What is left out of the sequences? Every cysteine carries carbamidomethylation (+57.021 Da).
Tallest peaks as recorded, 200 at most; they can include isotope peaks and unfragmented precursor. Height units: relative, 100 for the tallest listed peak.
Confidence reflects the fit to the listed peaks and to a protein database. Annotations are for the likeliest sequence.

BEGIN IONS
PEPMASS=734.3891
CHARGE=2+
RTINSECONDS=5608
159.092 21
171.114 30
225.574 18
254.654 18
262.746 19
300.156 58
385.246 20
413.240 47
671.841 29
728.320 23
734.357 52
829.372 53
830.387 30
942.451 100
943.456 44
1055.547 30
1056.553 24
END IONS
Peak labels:
171.114: b2
300.156: b3
385.246: a4
413.240: b4
728.320: y6
829.372: y7
942.451: y8
943.456: y8+i
1055.547: y9
1056.553: y9+i
Rank 1: LGELILTSESSRY (very strong, 99%)
PTMs: none
Calculated mass: 1466.7617 Da
Mass error: +1.3 ppm
Intensity explained: 70%
Backbone bonds with an ion: 6 of 12
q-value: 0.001
Protein's organism: Homo sapiens
Neutral mass: 1466.764 Da
Specificity: one end was not made by the enzyme
Residues whose order the peaks leave open: L1-G2, S8-Y13

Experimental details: Origin (species): Homo sapiens. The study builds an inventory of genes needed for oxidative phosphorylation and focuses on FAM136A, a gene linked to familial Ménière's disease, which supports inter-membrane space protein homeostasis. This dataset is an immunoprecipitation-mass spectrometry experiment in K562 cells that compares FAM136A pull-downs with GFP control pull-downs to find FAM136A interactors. Enzymatic digestion was performed using trypsin. Acquisition details: instrument Orbitrap Exploris 480, fragmentation HCD.